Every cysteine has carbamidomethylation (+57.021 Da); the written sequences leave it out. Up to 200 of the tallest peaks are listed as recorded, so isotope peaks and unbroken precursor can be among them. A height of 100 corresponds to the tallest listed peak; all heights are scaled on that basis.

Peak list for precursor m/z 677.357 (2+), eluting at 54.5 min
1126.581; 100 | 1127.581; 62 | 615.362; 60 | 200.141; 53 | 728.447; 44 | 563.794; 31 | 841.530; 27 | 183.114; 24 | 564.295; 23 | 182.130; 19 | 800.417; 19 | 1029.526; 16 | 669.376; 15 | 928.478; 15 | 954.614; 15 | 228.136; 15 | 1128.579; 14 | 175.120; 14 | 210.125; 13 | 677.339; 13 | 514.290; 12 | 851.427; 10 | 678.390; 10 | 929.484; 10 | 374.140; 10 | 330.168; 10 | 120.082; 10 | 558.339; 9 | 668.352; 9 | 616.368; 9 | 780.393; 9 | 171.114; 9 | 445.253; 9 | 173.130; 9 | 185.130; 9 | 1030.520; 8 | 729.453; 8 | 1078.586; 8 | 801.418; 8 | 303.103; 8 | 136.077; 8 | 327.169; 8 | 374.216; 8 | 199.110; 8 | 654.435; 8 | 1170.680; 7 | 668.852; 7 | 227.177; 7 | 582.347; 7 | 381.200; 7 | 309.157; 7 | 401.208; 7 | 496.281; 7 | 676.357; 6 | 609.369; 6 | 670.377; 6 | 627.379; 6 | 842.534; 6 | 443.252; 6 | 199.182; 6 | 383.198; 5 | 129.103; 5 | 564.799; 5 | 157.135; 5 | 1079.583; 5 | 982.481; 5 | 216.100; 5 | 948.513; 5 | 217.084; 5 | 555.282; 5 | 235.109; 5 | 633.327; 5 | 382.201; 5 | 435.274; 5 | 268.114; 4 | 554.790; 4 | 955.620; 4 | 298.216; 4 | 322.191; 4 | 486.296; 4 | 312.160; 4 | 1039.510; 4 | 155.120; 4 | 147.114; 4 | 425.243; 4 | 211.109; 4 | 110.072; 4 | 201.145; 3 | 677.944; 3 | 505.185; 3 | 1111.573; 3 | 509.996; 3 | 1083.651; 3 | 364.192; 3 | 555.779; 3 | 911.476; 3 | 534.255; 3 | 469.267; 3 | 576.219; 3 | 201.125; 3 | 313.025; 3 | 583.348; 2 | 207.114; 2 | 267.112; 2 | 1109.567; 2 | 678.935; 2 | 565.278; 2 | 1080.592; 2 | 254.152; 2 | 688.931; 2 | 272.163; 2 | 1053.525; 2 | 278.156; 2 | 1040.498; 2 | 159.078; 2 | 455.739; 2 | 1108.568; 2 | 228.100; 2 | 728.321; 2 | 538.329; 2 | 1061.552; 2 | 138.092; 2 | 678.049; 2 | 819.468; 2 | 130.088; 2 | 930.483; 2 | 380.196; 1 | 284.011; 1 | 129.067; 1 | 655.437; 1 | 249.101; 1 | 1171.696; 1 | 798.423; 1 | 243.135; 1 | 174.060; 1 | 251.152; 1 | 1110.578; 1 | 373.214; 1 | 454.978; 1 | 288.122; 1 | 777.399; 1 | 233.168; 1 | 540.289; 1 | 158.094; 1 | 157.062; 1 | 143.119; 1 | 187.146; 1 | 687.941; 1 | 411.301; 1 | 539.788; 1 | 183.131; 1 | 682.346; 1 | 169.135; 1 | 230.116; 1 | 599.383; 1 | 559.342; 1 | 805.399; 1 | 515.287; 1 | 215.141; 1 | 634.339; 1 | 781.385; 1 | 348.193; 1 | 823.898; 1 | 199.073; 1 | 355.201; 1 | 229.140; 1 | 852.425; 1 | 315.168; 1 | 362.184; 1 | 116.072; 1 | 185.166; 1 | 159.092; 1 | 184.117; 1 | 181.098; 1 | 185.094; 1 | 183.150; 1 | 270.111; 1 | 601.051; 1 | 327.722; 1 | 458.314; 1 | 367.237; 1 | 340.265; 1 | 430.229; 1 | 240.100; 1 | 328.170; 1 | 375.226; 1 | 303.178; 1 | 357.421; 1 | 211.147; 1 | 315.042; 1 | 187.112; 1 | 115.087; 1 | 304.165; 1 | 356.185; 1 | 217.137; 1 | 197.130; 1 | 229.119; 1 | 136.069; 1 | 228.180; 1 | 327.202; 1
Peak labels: immonium F at 120.082; y1-NH3 at 158.094; y1 at 175.120; a2 at 200.141; a2+i at 201.145; b2-H2O at 210.125; b2-NH3 at 211.109; b2 at 228.136; b2+i at 229.140; int(PTQ-H2O) at 309.157; y2 at 322.191; int(PTQ) at 327.169; int(PTQ)+i at 328.170; int(SFL) at 348.193; y3 at 435.274; y7-H2O²⁺ at 455.739; y9-H2O²⁺ at 554.790; y9-NH3²⁺ at 555.282; y9-NH3²⁺+i at 555.779; y9²⁺ at 563.794; y9²⁺+i at 564.295; y9²⁺+2i at 564.799; y4 at 582.347; y4+i at 583.348; p-H2O²⁺ at 668.352; p-H2O²⁺+i at 668.852; y5 at 669.376; y5+i at 670.377; y6 at 800.417; y6+i at 801.418; y7 at 928.478; y7+i at 929.484; y7+2i at 930.483; y8 at 1029.526; y8+i at 1030.520; y9-H2O at 1108.568; y9-H2O+i at 1109.567; y9-H2O+2i at 1110.578; y9 at 1126.581; y9+i at 1127.581; y9+2i at 1128.579
Matches:
1. QVPTQMSFLFR 99%
Elemental formula: C62H96N16O16S; Monoisotopic mass: 1352.6911 Da; Matched intensity: 43%; Protein match: Short transient receptor potential channel 4-associated protein (TRPC4AP, Q8TEL6); Protein positions: 661-671; Precursor neutral mass: 1352.699 Da; Order taken from the database: Q1-V2
Probable second peptide in the scan: LASELLLGLAAQR [z=2] - b2 at 185.130; b3 at 272.163; y2 at 303.178; y3 at 374.216; b4 at 401.208; y4 at 445.253; b5 at 514.290; y5 at 558.339; y6 at 615.362; b6 at 627.379; y7 at 728.447; y8 at 841.530; y9 at 954.614

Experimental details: Sample organism: Homo sapiens. The peptide ions were fragmented by HCD.